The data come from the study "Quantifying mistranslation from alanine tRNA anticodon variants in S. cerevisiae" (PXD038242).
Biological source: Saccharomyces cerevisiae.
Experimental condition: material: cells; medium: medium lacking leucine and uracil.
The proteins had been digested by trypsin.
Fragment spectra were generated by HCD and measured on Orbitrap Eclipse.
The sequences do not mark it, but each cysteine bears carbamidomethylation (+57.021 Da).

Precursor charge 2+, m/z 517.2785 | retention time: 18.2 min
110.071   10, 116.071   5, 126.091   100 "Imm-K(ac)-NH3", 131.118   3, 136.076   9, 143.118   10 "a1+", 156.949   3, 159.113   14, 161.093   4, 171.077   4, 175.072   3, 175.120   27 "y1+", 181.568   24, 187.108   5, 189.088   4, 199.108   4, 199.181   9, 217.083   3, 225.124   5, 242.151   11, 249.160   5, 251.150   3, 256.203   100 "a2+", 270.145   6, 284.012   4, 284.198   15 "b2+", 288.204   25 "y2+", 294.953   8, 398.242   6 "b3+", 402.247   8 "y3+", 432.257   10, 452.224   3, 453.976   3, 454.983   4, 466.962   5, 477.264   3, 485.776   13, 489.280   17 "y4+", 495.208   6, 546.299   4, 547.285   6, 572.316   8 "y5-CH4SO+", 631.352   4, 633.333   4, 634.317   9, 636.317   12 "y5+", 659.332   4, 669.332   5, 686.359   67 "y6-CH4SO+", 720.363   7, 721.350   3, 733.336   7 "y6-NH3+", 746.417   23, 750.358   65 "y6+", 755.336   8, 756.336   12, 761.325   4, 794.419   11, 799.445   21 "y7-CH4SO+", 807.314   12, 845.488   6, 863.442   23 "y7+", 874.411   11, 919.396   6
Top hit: K[+42.0106]LNM[+15.9949]SNIR 0.99
Formula: C42H76N14O14S; Error: +3.7 ppm; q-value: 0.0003; Protein's organism: Saccharomyces cerevisiae